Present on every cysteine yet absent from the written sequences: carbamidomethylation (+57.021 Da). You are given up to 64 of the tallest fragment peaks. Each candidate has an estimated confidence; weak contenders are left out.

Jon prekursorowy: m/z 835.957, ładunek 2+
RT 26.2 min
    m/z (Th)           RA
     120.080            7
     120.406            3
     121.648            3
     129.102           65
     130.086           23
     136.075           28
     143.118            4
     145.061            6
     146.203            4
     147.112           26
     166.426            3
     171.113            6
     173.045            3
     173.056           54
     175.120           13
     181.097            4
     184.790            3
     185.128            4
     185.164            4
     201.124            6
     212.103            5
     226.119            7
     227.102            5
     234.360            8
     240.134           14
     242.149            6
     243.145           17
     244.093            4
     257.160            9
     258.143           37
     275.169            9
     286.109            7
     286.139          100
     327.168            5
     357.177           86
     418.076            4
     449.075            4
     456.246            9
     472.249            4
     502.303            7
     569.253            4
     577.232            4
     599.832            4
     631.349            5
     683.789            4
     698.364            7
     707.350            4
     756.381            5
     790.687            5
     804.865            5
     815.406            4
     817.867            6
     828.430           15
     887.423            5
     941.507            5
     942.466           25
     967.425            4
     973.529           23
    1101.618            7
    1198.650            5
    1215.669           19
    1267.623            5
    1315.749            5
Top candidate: [+43.0058]-ELAVNKTQLENIQK
Est. probability: 99%
Other contenders: -
PTMs: carbamylation on the N-terminus | Chemical formula: C71H123N21O25 | Calculated mass: 1669.8999 Da | Explained intensity: 68% | Bond coverage: 10 of 13 | Species: Homo sapiens | Order not shown by the fragments: T7-L9, N11-I12
Peak identities: 129.10 y1-18, 130.09 y1-17, 143.12 int. AV-28, 145.06 a1, 147.11 y1, 171.11 int. AV, 173.06 b1, 185.13 int. LA, 242.15 int. QL, 243.15 int. NK, 244.09 int. EN, 257.16 y2-18, 258.14 a2, 275.17 y2, 286.14 b2, 357.18 b3, 456.25 b4, 472.25 int. NKTQ, 502.30 y4, 599.83 y10-17^2, 631.35 y5, 973.53 y8, 1101.62 y9, 1198.65 y10-17, 1215.67 y10

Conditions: Sample source (organism): Homo sapiens. Conditions of this sample: material: lung tissue; clinical group: adjacent non-tumor lung; method: label-free LC-MS/MS, Q Exactive, basic reversed-phase fractionation; fraction: bRPLC fraction 11. Proteins were digested with trypsin. MS/MS fragmentation: HCD.